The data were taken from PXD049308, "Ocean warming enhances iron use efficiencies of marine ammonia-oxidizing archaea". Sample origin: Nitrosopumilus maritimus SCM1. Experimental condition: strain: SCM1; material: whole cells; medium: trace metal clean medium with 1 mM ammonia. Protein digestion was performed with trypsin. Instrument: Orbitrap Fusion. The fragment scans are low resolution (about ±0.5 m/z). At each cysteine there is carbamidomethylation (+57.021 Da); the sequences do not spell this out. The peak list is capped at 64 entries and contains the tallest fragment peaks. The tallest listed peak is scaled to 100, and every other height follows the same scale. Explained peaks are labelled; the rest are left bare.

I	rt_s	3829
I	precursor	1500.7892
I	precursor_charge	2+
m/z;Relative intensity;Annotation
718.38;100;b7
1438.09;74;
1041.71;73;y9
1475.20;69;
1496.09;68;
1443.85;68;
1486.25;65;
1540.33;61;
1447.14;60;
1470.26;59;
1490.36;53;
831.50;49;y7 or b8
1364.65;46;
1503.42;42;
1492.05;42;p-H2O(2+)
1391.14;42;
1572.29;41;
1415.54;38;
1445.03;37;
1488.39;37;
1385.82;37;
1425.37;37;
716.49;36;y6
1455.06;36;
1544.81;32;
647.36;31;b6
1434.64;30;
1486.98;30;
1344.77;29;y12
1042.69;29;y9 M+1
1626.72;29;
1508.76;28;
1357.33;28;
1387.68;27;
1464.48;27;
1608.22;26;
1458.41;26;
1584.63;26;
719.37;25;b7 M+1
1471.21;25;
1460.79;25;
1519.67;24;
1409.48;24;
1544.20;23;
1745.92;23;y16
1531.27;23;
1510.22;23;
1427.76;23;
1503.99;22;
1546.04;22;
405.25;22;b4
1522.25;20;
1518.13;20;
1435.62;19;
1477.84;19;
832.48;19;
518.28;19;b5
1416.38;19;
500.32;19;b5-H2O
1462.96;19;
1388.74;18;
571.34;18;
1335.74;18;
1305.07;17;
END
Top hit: FADALEAIPLTLSENAGMDPIDTLTLLR
Confidence: high
Mods: none | Matched intensity: 22% | From protein: Thermosome (Nmar_1792, A9A3Y8) | Taxon: Nitrosopumilus maritimus | Order taken from the database: F1-A4, I8-L12, S13-A16, G17-D19, P20-D22, T23-R28